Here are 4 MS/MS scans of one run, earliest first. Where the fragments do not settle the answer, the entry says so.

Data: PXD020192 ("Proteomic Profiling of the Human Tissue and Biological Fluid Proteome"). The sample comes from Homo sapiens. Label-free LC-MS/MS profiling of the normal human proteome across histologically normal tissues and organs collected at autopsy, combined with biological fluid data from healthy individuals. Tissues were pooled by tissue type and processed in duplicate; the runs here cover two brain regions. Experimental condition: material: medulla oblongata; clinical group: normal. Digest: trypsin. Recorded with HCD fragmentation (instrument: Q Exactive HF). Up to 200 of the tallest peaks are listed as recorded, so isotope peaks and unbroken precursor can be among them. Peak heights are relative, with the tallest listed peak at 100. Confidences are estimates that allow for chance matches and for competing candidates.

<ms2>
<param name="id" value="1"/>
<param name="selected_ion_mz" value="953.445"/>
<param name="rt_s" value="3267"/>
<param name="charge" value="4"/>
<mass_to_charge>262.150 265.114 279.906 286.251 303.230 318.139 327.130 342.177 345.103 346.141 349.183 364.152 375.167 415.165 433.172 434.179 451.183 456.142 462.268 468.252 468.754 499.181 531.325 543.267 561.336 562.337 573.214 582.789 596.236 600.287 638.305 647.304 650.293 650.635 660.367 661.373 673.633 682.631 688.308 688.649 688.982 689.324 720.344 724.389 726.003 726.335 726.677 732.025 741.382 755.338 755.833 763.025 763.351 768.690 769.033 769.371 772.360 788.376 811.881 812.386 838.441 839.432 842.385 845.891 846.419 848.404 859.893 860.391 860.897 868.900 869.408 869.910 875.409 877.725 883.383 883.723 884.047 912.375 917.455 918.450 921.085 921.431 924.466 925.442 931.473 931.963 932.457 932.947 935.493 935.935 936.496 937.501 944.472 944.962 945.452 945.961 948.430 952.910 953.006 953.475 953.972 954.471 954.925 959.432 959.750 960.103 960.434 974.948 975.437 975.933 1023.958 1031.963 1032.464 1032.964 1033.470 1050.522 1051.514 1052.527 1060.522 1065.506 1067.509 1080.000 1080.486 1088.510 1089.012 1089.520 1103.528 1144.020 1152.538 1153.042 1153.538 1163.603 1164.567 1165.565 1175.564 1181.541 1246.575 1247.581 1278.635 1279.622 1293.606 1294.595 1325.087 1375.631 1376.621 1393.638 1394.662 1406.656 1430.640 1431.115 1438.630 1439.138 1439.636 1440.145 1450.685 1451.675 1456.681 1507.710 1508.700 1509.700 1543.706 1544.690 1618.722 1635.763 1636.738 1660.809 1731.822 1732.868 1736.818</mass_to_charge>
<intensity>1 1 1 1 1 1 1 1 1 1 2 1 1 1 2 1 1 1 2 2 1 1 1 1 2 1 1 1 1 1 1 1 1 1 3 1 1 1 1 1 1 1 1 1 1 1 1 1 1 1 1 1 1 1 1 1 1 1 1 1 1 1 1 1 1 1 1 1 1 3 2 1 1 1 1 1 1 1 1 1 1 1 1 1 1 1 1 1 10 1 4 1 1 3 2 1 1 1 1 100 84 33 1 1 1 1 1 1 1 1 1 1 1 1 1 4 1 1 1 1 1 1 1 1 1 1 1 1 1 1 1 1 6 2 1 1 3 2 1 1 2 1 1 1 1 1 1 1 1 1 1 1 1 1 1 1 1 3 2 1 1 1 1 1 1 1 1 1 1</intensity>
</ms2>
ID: HGGYKPSDEH[Carbamidomethyl]KTDLNPDNLQGGDDLDPNYVLSSR, 50% or HGGYKPSDEHK[Carbamidomethyl]TDLNPDNLQGGDDLDPNYVLSSR, 15% or HGGYKPSDE[Carbamidomethyl]HKTDLNPDNLQGGDDLDPNYVLSSR, 5%
Fragment assignments (first sequence): 262.150 (y2 +SR), 349.183 (y3 +S), 462.268 (y4 +L), 561.336 (y5 +V), 724.389 (y6 +Y), 838.441 (y7 +N), 935.493 (y8 +P), 468.252 (y8^2), 1050.522 (y9 +D), 1163.603 (y10 +L), 1278.635 (y11 +D), 1393.638 (y12 +D), 1450.685 (y13 +G), 1507.710 (y14 +G), 1635.763 (y15 +Q), 415.165 (b4), 543.267 (b5 +K), 842.385 (b8 +PSD), 1293.606 (b11 +EH[Carbamidomethyl]K), 647.304 (b11^2), 1394.662 (b12 +T), 755.338 (b13^2 +D), 811.881 (b14^2 +L), 1736.818 (b15 +N), 868.900 (b15^2), 974.948 (b17^2 +PD), 650.293 (b17^3), 1031.963 (b18^2 +N), 688.308 (b18^3), 1088.510 (b19^2 +L), 726.003 (b19^3), 1152.538 (b20^2 +Q), 768.690 (b20^3), 883.383 (b24^3), 921.085 (b25^3 +L), 1438.630 (b26^2 +D), 959.432 (b26^3), 1731.822 (b31^2), 1375.631 (y12-H2O), 1618.722 (y15-NH3), 638.305 (b11-H2O^2), 1376.621 (b12-H2O), 859.893 (b15-H2O^2), 1080.000 (b19-NH3^2), 1144.020 (b20-NH3^2), 327.130 (internal NPD), 345.103 (internal GGDD), 375.167 (internal PNY), 468.754 (y8^2 iso1), 562.337 (y5 iso1), 688.649 (b18^3 iso1), 688.982 (b18^3 iso2), 726.335 (b19^3 iso1), 755.833 (b13^2 iso1), 812.386 (b14^2 iso1), 860.391 (b15-H2O^2 iso1), 860.897 (b15-H2O^2 iso2), 869.408 (b15^2 iso1), 869.910 (b15^2 iso2), 883.723 (b24^3 iso1), 936.496 (y8 iso1), 937.501 (y8 iso2), 1032.464 (b18^2 iso1), 1032.964 (b18^2 iso2), 1033.470 (b18^2 iso3), 1089.012 (b19^2 iso1), 1089.520 (b19^2 iso2), 1153.042 (b20^2 iso1), 1153.538 (b20^2 iso2), 1439.138 (b26^2 iso1), 1439.636 (b26^2 iso2), 1440.145 (b26^2 iso3)

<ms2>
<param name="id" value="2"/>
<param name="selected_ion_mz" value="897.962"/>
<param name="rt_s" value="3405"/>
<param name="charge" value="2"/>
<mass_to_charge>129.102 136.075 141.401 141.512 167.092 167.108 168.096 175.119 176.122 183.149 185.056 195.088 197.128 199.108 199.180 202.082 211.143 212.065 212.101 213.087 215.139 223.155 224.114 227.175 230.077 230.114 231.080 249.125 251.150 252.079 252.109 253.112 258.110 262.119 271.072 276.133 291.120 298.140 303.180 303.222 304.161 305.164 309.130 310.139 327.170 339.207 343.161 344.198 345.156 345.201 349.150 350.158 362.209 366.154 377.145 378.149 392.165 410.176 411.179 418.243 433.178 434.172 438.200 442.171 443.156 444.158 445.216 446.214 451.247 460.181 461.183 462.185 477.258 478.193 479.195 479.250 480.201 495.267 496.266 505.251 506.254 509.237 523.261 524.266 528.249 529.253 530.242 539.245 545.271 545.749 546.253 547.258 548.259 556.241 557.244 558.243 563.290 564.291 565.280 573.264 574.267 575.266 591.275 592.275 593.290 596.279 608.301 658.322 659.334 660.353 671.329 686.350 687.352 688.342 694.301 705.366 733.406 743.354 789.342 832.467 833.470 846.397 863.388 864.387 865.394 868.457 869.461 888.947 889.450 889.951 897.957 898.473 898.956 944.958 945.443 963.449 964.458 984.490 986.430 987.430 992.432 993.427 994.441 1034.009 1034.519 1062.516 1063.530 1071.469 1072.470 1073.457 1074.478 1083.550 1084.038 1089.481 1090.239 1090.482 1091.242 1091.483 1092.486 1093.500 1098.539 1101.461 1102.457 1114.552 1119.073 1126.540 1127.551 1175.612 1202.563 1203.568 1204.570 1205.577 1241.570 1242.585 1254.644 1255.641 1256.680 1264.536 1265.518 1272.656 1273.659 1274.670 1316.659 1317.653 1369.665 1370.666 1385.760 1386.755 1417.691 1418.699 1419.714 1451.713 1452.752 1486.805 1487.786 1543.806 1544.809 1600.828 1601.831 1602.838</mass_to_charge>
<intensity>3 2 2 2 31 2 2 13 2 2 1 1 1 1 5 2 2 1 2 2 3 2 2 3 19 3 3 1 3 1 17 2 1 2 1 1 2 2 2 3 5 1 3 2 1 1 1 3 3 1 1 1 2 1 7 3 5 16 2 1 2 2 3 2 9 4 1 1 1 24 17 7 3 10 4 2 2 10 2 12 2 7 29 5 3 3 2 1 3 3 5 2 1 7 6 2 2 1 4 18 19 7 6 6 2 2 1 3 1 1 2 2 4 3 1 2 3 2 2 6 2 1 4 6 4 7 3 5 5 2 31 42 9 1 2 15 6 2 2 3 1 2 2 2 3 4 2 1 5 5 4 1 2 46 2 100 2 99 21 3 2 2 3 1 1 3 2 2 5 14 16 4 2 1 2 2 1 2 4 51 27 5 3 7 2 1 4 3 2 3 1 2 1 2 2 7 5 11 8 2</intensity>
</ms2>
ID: H[Carbamidomethyl]GGTIPIVPTAEFQDR, 50% or [Carbamidomethyl]-HGGTIPIVPTAEFQDR, 35%
Fragment assignments (first sequence): 175.119 (y1 +R), 565.280 (y4 +FQD), 963.449 (y8), 1062.516 (y9 +V), 1175.612 (y10 +I), 1272.656 (y11 +P), 1486.805 (y13 +TI), 1543.806 (y14 +G), 1600.828 (y15 +G), 252.109 (b2 +H[Carbamidomethyl]G), 309.130 (b3 +G), 410.176 (b4 +T), 523.261 (b5 +I), 733.406 (b7 +PI), 832.467 (b8 +V), 547.258 (y4-H2O), 945.443 (y8-H2O), 1254.644 (y11-H2O), 291.120 (b3-H2O), 392.165 (b4-H2O), 505.251 (b5-H2O), 167.092 (a1), 224.114 (a2), 495.267 (a5), 888.947 (precursor-H2O^2), 897.957 (precursor^2), 546.253 (internal PTAEF), 168.096 (a1 iso1), 176.122 (y1 iso1), 253.112 (b2 iso1), 411.179 (b4 iso1), 496.266 (a5 iso1), 506.254 (b5-H2O iso1), 524.266 (b5 iso1), 833.470 (b8 iso1), 889.450 (precursor-H2O^2 iso1), 889.951 (precursor-H2O^2 iso2), 964.458 (y8 iso1), 1255.641 (y11-H2O iso1), 1273.659 (y11 iso1), 1274.670 (y11 iso2), 1544.809 (y14 iso1), 1601.831 (y15 iso1), 1602.838 (y15 iso2)

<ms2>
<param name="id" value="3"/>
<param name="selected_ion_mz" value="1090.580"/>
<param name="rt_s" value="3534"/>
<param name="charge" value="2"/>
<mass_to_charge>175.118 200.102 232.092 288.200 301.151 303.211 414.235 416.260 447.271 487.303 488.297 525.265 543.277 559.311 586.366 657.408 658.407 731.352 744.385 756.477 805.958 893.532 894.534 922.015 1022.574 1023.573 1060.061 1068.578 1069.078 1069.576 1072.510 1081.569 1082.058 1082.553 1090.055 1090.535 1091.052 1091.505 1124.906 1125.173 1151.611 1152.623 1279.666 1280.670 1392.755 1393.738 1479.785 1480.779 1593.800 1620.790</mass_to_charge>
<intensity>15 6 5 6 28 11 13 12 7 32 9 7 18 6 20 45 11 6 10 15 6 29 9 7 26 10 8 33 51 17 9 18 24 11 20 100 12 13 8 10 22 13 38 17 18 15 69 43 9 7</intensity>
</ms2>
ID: TAQLERSLQEEHVAVAQLR isolated at M+2, 80% or TAQLERSLQ[Deamidated]EEHVAVAQLR isolated at M+1, 10%
Fragment assignments (first sequence): 175.118 (y1 +R), 288.200 (y2 +L), 416.260 (y3 +Q), 487.303 (y4 +A), 586.366 (y5 +V), 657.408 (y6 +A), 756.477 (y7 +V), 893.532 (y8 +H), 1022.574 (y9 +E), 1151.611 (y10 +E), 1279.666 (y11 +Q), 1392.755 (y12 +L), 1479.785 (y13 +S), 301.151 (b3 +TAQ), 414.235 (b4 +L), 543.277 (b5 +E), 525.265 (b5-H2O), 200.102 (internal AQ), 658.407 (y6 iso1), 894.534 (y8 iso1), 1023.573 (y9 iso1), 1152.623 (y10 iso1), 1280.670 (y11 iso1), 1480.779 (y13 iso1)

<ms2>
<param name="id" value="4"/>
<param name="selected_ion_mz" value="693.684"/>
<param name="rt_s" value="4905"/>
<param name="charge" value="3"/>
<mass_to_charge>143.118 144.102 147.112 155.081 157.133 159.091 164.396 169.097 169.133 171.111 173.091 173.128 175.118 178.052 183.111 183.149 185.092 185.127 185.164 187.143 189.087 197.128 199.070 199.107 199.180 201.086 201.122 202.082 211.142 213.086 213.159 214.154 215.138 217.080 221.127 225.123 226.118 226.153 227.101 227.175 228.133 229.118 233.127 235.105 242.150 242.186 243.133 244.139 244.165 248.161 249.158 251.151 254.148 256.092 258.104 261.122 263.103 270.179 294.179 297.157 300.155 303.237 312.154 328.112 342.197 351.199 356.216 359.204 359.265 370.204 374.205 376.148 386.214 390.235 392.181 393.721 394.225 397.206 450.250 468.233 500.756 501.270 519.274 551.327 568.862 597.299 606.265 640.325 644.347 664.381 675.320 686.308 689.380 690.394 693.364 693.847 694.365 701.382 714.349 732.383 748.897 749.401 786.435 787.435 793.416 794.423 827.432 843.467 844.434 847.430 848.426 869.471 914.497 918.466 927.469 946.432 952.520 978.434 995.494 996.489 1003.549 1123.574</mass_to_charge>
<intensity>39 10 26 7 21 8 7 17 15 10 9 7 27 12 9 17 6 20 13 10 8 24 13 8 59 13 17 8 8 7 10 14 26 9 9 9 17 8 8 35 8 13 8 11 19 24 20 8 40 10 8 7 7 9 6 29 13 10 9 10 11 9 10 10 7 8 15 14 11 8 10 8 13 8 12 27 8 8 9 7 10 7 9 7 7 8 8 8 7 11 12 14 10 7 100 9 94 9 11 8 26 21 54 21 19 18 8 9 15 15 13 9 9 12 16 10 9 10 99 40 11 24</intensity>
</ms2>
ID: [Carbamidomethyl]-LVSQDNFGFDLPAVEAATK, 70%
Fragment assignments: 147.112 (y1 +K), 248.161 (y2 +T), 390.235 (y4 +AA), 519.274 (y5 +E), 689.380 (y7 +AV), 786.435 (y8 +P), 393.721 (y8^2), 171.111 (b1 +[Carbamidomethyl]-L), 270.179 (b2 +V), 714.349 (b6), 501.270 (y5-H2O), 143.118 (a1), 242.186 (a2), 394.225 (y8^2 iso1), 787.435 (y8 iso1)